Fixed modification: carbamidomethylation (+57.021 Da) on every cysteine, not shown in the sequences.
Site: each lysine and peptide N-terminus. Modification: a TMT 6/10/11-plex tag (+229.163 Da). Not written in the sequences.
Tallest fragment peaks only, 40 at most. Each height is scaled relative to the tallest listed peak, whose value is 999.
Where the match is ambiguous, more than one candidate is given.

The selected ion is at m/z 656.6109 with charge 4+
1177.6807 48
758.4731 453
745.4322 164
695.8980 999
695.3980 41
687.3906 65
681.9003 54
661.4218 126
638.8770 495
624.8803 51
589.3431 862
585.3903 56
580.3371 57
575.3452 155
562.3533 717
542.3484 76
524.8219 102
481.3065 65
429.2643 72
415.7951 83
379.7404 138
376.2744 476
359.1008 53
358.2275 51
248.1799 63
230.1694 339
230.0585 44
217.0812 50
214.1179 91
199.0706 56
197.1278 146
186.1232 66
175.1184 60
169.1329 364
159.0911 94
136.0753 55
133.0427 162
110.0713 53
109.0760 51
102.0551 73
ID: KTVSSSEVNVCSEPVWK, confident
Formula: C107[13C]12H194N25[15N]3O35S
Monoisotopic mass: 2622.4296 Da
Backbone bonds with an ion: 10 of 16
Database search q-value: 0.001
Precursor neutral mass: 2622.414 Da
Termini: one end was not made by the enzyme
Residues the ladder does not order: K1-S5, C11-E13
Assigned peaks:
102.0551,E immonium
133.0427,C(cam) immonium
159.0911,W immonium
169.1329,PV-CO internal
186.1232,VN-CO internal
197.1278,PV internal
199.0706,SE-H2O internal
214.1179,VN internal
217.0812,SE internal
230.1694,intact tag
376.2744,y1
379.7404,y4++
481.3065,b5++
524.8219,b6++
562.3533,y2
580.3371,b7-H2O++
589.3431,b7++
638.8770,b8++
661.4218,y3
687.3906,b9-NH3++
695.8980,b9++
745.4322,b10++
758.4731,y4
1177.6807,b7

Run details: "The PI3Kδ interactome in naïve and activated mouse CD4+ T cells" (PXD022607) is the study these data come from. The sample originates from Mus musculus. Sample details: material: CD4+ T cell blasts; extract: streptavidin affinity purification; mixed: p110δ-AviTag vs control pull-down, unstimulated vs TCR-stimulated. Proteins were proteolysed with trypsin. The measurements used Q Exactive Plus as the mass spectrometer and HCD for fragmentation.